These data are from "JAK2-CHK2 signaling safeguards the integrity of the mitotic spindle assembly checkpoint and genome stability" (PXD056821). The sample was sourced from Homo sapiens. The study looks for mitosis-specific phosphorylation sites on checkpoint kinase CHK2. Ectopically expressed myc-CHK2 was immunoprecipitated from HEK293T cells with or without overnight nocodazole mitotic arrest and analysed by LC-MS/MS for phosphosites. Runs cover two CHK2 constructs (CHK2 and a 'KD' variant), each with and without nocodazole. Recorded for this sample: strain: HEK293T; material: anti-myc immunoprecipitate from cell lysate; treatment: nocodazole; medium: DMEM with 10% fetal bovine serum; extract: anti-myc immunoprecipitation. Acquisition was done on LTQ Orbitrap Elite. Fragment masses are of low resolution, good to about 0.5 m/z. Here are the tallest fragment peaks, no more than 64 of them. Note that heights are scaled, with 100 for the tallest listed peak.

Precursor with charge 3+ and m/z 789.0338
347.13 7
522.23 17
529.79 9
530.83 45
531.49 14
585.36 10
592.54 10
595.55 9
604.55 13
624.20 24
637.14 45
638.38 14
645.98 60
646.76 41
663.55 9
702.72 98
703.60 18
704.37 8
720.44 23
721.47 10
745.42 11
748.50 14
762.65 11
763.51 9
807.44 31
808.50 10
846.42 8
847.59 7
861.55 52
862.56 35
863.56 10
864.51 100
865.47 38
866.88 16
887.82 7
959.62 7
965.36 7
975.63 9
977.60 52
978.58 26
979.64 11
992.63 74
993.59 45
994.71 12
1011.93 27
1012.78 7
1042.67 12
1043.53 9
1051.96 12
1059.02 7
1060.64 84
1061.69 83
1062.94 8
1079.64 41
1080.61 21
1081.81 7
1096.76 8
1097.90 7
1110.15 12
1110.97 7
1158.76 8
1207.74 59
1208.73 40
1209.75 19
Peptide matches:
1. ALRDEYIMSKT(+79.97)LGSGAC(+57.02)GEVK	0.85
2. ALRDEYIMS(+79.97)KTLGSGAC(+57.02)GEVK	0.15
Modifications: phosphorylation on T11 and carbamidomethylation on C17
Formula: C96H162N27O36PS2
Calculated monoisotopic mass: 2364.0855 Da
Explained intensity: 68%
Cleavages seen: 14 of 20
From protein: Serine/threonine-protein kinase Chk2 (CHEK2, O96017)
Protein positions: 215-235
Species: Homo sapiens
Order taken from the database: A1-E5, C17-E19
Marked peaks for the leading candidate: y11-H3PO4^2 = 530.83; b5 = 585.36; b10^2 = 604.55; b11-H3PO4^2 = 645.98; y6 = 663.55; b12-H3PO4^2 = 702.72; y7 = 720.44; y7 iso1 = 721.47; b6 = 748.50; y8 = 807.44; y8 iso1 = 808.50; y9-H2O = 846.42; b7 = 861.55; b7 iso1 = 862.56; y9 = 864.51; y9 iso1 = 865.47; b16^2 = 887.82; y10-H2O = 959.62; b8-NH3 = 975.63; y10 = 977.60; y10 iso1 = 978.58; b8 = 992.63; b8 iso1 = 993.59; b19-H3PO4^2 = 1011.93; b19^2 = 1060.64; b9 = 1079.64; b9 iso1 = 1080.61; b20^2 = 1110.15; b10 = 1207.74; b10 iso1 = 1208.73